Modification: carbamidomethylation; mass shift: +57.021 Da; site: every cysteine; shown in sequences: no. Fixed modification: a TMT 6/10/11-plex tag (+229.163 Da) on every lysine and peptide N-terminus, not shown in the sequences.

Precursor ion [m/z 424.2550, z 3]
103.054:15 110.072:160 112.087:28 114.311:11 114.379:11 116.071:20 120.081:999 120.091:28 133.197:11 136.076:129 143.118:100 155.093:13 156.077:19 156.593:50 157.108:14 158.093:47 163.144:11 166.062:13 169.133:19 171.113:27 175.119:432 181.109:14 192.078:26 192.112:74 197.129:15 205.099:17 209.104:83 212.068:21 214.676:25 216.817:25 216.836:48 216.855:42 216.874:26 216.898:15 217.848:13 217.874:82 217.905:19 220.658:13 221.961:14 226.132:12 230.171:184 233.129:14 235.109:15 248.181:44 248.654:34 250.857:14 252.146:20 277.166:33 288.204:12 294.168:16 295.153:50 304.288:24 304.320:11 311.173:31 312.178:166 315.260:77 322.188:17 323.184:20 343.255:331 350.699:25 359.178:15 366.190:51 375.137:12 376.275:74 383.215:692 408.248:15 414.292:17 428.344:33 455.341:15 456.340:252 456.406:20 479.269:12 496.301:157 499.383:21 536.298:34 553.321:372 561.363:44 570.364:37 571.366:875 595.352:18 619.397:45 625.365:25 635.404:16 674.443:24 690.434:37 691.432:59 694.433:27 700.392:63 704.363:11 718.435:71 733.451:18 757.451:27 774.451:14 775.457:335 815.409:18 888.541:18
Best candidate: LIDFGIAHR
Match confidence: 99%
Calculated monoisotopic mass: 1269.7396 Da | Share of listed intensity explained: 80% | Cleavages seen: 8 of 8 | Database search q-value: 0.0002 | Order not shown by the fragments: none
Assigned peaks:
110.07	imm(H)
112.09	imm(R-NH3)
120.08	imm(F)
143.12	internal-GI-CO
156.59	y(2) 2+
157.11	y(1)-H2O
158.09	y(1)-NH3
171.11	internal-GI
175.12	y(1)
181.11	internal-AH-CO
192.11	y(3) 2+
205.10	internal-FG
209.10	internal-AH
230.17	tag ion
248.65	y(4) 2+
277.17	y(5) 2+
294.17	y(2)-H2O
295.15	y(2)-NH3
312.18	y(2)
315.26	a(1)
322.19	internal-IAH
343.26	b(1)
350.70	y(6) 2+
366.19	y(3)-NH3
383.22	y(3)
428.34	a(2)
456.34	b(2)
479.27	y(4)-NH3
496.30	y(4)
536.30	y(5)-NH3
553.32	y(5)
571.37	b(3)
700.39	y(6)
718.44	b(4)
757.45	b(5)-H2O
775.46	b(5)
888.54	b(6)

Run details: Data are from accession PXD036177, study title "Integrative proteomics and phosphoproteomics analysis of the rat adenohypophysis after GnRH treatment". Source species: Rattus norvegicus. The proteins had been digested by trypsin. Precursors were fragmented using HCD; instrument: Q Exactive HF.